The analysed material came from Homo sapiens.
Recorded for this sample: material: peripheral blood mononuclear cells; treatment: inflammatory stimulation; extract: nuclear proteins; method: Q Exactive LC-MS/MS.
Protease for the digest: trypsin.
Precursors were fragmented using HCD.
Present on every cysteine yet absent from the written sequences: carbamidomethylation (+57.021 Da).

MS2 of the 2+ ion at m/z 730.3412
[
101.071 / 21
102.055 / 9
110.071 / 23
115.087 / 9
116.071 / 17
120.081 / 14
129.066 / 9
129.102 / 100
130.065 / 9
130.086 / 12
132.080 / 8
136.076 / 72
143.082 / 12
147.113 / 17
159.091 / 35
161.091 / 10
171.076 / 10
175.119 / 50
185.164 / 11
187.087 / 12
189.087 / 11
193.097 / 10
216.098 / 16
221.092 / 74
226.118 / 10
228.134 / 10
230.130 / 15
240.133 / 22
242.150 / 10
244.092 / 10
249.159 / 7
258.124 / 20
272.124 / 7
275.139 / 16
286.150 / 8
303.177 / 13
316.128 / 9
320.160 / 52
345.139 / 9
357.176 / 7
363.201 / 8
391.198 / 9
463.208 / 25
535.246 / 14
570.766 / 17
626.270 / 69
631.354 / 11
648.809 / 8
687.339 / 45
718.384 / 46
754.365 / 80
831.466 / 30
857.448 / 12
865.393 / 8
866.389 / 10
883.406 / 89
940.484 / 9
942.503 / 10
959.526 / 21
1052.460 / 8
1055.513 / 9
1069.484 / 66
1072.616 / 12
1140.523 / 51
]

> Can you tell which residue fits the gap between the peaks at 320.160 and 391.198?
Observed 71.038, residue mass 71.037, matched to alanine (A).

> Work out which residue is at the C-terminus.
R (arginine).

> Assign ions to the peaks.
y1 +R at 175.119, y2 +Q at 303.177, y3 +C at 463.208, y4 +Y at 626.270, y5 +K at 754.365, y6 +E at 883.406, y7 +W at 1069.484, y7++ at 535.246, y8 +A at 1140.523, y8++ at 570.766, y10++ +GV at 648.809, b2 +YG at 221.092, b3 +V at 320.160, b4 +A at 391.198, y2-NH3 at 286.150, y6-H2O at 865.393, y7-NH3 at 1052.460, a2 at 193.097, a4 at 363.201, internal-GVA at 228.134, internal-AW-CO at 230.130, internal-AW at 258.124, internal-WE at 316.128, imm Q at 101.071, imm E at 102.055, imm Y at 136.076, imm W at 159.091

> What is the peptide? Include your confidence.
YGVAWEKYCQR, near certain, 99%
Likely also present: STTNELKSEKLQISTNLQR, charge 3, m/z 730.73; its peaks: b2 at 189.087, y5 at 631.354, y6 at 718.384, y7 at 831.466, y8 at 959.526